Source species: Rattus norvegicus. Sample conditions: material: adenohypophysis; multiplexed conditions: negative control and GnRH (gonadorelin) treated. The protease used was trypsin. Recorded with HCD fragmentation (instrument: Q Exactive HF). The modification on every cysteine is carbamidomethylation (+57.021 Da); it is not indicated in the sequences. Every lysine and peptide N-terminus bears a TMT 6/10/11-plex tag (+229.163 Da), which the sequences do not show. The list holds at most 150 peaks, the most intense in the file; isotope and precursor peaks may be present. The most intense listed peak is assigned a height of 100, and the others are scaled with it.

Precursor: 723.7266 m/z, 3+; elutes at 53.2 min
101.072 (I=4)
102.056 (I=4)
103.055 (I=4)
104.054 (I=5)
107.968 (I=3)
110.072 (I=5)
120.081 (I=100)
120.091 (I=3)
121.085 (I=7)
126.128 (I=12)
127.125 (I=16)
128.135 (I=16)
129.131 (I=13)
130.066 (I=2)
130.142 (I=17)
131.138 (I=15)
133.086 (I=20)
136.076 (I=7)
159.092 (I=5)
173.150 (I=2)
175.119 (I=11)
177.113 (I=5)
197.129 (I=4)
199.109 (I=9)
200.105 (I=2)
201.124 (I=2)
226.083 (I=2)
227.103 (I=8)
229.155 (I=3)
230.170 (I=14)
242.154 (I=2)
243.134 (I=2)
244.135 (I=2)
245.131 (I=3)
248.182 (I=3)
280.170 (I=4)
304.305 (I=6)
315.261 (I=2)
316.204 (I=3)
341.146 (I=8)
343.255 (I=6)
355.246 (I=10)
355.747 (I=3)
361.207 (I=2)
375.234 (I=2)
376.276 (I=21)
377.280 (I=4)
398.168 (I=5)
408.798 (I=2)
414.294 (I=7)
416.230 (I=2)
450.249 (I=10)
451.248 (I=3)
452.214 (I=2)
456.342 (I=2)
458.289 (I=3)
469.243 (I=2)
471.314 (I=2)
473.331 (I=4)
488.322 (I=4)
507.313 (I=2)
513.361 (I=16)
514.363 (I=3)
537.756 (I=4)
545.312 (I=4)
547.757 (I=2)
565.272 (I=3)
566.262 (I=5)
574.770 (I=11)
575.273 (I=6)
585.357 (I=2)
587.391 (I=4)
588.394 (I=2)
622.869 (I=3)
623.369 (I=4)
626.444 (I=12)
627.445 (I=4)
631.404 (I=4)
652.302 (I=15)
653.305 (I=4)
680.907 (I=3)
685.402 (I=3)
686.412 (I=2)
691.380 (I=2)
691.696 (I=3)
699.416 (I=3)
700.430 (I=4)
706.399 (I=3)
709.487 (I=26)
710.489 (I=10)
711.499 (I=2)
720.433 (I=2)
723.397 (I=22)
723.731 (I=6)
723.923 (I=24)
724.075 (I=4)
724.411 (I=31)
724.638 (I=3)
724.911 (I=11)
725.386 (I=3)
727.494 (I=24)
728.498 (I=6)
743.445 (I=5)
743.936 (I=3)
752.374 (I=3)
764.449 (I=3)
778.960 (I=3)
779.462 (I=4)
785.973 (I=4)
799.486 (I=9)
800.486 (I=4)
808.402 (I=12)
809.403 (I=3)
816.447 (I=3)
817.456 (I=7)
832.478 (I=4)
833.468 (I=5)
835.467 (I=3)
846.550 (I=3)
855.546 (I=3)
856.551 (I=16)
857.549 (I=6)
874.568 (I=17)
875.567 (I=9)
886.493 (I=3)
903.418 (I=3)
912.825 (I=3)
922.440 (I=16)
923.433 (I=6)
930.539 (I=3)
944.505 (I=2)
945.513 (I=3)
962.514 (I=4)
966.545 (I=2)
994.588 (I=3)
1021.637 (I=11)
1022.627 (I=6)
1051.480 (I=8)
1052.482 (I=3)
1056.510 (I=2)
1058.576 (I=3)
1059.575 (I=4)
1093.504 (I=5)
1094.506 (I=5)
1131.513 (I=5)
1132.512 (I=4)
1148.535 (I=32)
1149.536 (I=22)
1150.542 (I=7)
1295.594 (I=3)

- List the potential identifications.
  IAVLTFFPENGVSDFQR
Match confidence: almost certain, 99%

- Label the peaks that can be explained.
  175.119 y1, 450.249 y3, 565.272 y4, 652.302 y5, 808.402 y7, 922.440 y8, 1051.480 y9, 1148.535 y10, 574.770 y10++, 1295.594 y11, 343.255 b1, 414.294 b2, 513.361 b3, 626.444 b4, 727.494 b5, 874.568 b6, 1021.637 b7, 1131.513 y10-NH3, 566.262 y10-NH3++, 709.487 b5-H2O, 856.551 b6-H2O, 315.261 a1, 199.109 internal PE-CO, 227.103 internal PE, 245.131 internal FP, 341.146 internal PEN, 398.168 internal PENG, 101.072 imm. Q, 102.056 imm. E, 120.081 imm. F, 230.170 tag ion, 126.128 reporter ion, 127.125 reporter ion, 128.135 reporter ion, 129.131 reporter ion, 130.142 reporter ion, 131.138 reporter ion, 121.085 imm. F M+1, 451.248 y3 M+1, 514.363 b3 M+1, 575.273 y10++ M+1, 627.445 b4 M+1, 653.305 y5 M+1, 710.489 b5-H2O M+1, 728.498 b5 M+1, 809.403 y7 M+1, 857.549 b6-H2O M+1, 875.567 b6 M+1, 1052.482 y9 M+1, 1132.512 y10-NH3 M+1, 1149.536 y10 M+1, 1150.542 y10 M+2

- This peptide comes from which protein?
  Threonine synthase-like 1 (Thnsl1, E9PTK4), residues 401 to 417.

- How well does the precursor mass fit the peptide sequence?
  The mass error is +5.1 ppm, as the calculated m/z is 723.7229.